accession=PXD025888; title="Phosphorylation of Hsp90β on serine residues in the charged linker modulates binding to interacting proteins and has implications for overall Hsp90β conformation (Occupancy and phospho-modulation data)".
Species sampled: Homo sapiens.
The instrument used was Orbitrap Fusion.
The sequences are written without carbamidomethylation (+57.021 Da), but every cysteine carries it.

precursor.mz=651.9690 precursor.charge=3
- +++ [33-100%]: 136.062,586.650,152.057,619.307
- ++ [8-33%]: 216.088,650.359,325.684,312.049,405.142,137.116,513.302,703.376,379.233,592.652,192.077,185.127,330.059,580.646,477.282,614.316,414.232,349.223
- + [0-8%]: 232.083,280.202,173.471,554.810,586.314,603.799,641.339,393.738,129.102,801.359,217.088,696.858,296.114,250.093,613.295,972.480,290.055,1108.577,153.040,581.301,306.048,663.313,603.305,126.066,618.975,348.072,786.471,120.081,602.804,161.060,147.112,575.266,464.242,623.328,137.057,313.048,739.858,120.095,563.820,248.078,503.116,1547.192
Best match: R(+10.01)LS(+79.97)QPES(+79.97)AEK(+8.01)HVTQR(+10.01)
Certainty: almost certain
Close rivals: -
Formula: C55[13C]18H126N16[15N]10O31P2 | Calculated mass: 1952.8865 Da | Share of listed intensity explained: 24% | Taxon: Homo sapiens | Neutral mass: 1952.885 Da | Stretches of unproven order: R1-L2, S3-Q4, P5-E6, S7-E9, T13-Q14
Identified fragments:
* 185.13 = y1
* 414.23 = y3
* 513.30 = y4
* 650.36 = y5
* 325.68 = y5^2
* 786.47 = y6
* 393.74 = y6^2
* 280.20 = b2
* 575.27 = b4
* 801.36 = b6
* 641.34 = y11-98^2
* 349.22 = b3-98
* 477.28 = b4-98
* 703.38 = b6-98
* 619.31 = precursor-98^3